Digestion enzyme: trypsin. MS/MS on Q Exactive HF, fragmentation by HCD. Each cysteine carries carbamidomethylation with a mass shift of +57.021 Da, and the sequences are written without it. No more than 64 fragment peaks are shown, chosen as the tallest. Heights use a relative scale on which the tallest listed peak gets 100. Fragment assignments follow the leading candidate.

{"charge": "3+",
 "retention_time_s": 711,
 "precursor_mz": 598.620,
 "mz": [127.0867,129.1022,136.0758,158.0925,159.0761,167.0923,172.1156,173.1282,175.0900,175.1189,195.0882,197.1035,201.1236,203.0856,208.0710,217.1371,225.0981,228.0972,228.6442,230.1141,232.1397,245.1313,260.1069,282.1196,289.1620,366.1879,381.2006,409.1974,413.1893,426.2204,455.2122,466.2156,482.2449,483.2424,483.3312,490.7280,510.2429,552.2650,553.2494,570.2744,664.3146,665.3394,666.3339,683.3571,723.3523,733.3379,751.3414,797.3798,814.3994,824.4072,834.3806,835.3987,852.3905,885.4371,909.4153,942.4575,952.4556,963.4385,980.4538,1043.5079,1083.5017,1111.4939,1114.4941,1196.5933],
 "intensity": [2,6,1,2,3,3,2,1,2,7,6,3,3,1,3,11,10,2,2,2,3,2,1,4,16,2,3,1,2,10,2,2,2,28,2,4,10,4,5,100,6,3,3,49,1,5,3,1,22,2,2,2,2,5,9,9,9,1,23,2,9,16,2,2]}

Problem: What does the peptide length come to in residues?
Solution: Peptide length = 18 residues.

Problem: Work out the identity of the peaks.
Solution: {"y1-NH3": 158.0925, "int(TG)": 159.0761, "int(GH-CO)": 167.0923, "int(IS-CO)": 173.1282, "int(AM-CO)": 175.0900, "y1": 175.1189, "int(GH)": 195.0882, "a2": 197.1035, "int(IS)": 201.1236, "int(AM)": 203.0856, "int(MI-CO)": 217.1371, "b2": 225.0981, "int(TGA)": 230.1141, "y2": 232.1397, "int(MI)": 245.1313, "int(GAM)": 260.1069, "int(SGH)": 282.1196, "y3": 289.1620, "b3": 381.2006, "y4-NH3": 409.1974, "y4": 426.2204, "b9++": 455.2122, "y5-NH3": 466.2156, "a4": 482.2449, "y5": 483.2424, "b10++": 490.7280, "b4": 510.2429, "y6-H2O": 552.2650, "y6-NH3": 553.2494, "y6": 570.2744, "b6": 664.3146, "y7-NH3": 666.3339, "y7": 683.3571, "a7": 723.3523, "b7-H2O": 733.3379, "b7": 751.3414, "y8": 814.3994, "b8-H2O": 834.3806, "b8": 852.3905, "y9": 885.4371, "b9": 909.4153, "y10": 942.4575, "a10": 952.4556, "b10": 980.4538, "y11": 1043.5079, "a11": 1083.5017, "b11": 1111.4939}

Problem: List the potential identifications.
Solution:
1. SHREPGSTGAMISGHGGR [0.99]

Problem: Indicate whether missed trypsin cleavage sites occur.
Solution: Missed cleavages: 1; C-terminal to R3.

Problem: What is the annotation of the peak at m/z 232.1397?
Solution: m/z 232.1397 represents y2, namely the last 2 residues (GR), charge 1+.